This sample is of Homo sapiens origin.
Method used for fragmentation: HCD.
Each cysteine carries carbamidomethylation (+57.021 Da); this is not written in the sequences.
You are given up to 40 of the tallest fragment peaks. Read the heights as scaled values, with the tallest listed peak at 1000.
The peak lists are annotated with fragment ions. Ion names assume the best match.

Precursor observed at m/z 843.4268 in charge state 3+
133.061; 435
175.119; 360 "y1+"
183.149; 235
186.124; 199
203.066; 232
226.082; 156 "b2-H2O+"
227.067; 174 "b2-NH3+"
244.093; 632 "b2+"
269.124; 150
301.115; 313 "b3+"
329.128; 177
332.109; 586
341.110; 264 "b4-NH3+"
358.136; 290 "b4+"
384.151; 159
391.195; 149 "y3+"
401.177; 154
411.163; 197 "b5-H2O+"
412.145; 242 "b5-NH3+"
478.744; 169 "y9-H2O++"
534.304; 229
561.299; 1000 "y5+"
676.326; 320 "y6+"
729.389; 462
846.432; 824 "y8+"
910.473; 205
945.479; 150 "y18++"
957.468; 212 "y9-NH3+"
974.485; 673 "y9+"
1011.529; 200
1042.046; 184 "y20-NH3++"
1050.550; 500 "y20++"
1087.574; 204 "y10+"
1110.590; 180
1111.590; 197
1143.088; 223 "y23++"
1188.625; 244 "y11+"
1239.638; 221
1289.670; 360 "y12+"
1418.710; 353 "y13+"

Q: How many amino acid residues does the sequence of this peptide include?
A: Number of residues: 25.

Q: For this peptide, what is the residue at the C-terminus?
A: Arginine, written R.

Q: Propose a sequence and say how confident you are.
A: DQGGAPLAGTNKETTIQGLDGLSER, 99%